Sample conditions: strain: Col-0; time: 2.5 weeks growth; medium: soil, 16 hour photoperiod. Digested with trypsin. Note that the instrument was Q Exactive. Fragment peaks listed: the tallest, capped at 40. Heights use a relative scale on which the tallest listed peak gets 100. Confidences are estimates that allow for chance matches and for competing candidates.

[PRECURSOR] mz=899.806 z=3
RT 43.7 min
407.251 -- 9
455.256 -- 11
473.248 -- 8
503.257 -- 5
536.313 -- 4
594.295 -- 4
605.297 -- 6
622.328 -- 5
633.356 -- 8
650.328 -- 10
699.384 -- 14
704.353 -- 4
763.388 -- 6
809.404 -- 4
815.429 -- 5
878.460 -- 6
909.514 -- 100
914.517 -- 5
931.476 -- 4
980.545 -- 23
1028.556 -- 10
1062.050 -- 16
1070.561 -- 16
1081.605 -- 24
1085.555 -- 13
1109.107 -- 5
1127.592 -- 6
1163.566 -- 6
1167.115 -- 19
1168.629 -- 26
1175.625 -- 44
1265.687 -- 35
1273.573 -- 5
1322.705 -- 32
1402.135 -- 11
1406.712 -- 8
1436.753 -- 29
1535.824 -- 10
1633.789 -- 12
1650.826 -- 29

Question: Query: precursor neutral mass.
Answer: 2696.396 Da, calculated as (m/z − 1.00728) × 3.

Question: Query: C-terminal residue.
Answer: Lysine, i.e. K.

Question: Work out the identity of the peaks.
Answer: y7 909.514, y21^2 1175.625, y11 1265.687, y12 1322.705, y15 1650.826, y13 1436.753, y10 1168.629, y9 1081.605, y8 980.545, y21-NH3^2 1167.115, y19-NH3^2 1062.050, y19^2 1070.561, y5 699.384, y7^2 455.256, y14 1535.824, y11^2 633.356, int. PIYE 503.257, b11-H2O^2 622.328, b8-NH3 931.476, y4 536.313

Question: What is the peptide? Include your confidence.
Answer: AEFPIFDKVDVNGPSTAPIYEFLK
Probability correct: 99%

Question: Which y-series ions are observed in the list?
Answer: y4, y5, y7, y8, y9, y10, y11, y12, y13, y14, y15, y19 and y21.

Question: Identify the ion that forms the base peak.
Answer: At m/z 909.514: y7, corresponding to the last 7 residues (PIYEFLK), charge 1+.

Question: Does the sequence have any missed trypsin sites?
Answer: The sequence shows 1: after K8.